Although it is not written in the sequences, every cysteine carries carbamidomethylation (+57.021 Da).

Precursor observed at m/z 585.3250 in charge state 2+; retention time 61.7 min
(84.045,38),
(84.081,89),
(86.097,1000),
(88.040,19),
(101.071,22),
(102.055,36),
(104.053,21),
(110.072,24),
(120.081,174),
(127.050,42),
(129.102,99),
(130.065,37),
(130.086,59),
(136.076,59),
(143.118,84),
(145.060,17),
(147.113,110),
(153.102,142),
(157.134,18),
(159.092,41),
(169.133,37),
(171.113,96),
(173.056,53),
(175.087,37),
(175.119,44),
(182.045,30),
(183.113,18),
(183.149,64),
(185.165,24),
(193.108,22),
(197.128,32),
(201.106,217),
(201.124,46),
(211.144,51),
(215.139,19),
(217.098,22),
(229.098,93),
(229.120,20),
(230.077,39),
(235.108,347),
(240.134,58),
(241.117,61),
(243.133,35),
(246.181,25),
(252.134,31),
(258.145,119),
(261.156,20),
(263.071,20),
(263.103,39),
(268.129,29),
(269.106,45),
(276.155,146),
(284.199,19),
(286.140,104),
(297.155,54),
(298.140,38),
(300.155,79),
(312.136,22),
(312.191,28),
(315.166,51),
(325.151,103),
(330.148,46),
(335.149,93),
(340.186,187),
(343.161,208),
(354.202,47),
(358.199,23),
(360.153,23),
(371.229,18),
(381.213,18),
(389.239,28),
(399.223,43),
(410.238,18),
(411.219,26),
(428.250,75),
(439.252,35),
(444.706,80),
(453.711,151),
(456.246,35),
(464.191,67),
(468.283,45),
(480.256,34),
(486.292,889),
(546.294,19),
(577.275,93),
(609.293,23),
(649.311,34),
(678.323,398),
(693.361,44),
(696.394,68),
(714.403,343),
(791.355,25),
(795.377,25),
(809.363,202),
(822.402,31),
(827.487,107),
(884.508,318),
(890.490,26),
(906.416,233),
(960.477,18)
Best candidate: GDLGIEVPIEK
ID confidence: 0.99
Error: +1.3 ppm; Intensity explained: 58%; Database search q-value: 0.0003; Protein match: Pyruvate kinase (pyk, D8DYP8); Measured neutral mass: 1168.635 Da
Ions assigned: 86.097 [Imm-L/I]; 486.292 [y4]; 714.403 [y6]; 884.508 [y8]; 343.161 [b4]; 340.186 [internal PIE]; 276.155 [y2]; 258.145 [a3]; 147.113 [y1]; 827.487 [y7]; 286.140 [b3]; 325.151 [b4-H2O]; 129.102 [y1-H2O]; 171.113 [internal LG]; 84.081 [Imm-K-NH3]; 143.118 [internal LG-CO]; 300.155 [internal GIE]; 428.250 [a5]; 696.394 [y6-H2O]; 183.149 [internal PI-CO]; 130.086 [y1-NH3]; 173.056 [b2]; 315.166 [a4]; 211.144 [internal PI]; 201.124 [internal DL-CO]; 468.283 [y4-H2O]; 399.223 [internal DLGI]; 84.045 [Imm-E-H2O]; 169.133 [internal VP-CO]; 102.055 [Imm-E]; 439.252 [internal IEVP]; 456.246 [b5]; 243.133 [internal IE]; 197.128 [internal VP]; 268.129 [b3-H2O]; 389.239 [y3]; 229.120 [internal DL]; 215.139 [internal IE-CO]; 284.199 [internal LGI]; 88.040 [Imm-D]; 371.229 [y3-H2O]; 145.060 [a2]
Looks chimeric with: DFPMTLECR (2+, m/z 584.76): 175.119 [y1]; 263.103 [b2]; 335.149 [y2]; 360.153 [b3]; 464.191 [y3]; 577.275 [y4]; 678.323 [y5]; 809.363 [y6]; 906.416 [y7]

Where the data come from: Sample: Segatella baroniae B14. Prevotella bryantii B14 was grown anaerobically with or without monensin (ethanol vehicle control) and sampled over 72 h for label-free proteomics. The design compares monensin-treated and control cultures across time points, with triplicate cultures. Sample details: strain: B14; material: cells; medium: M2-B. Cleavage enzyme: trypsin. Acquisition details: instrument Q Exactive HF, fragmentation HCD.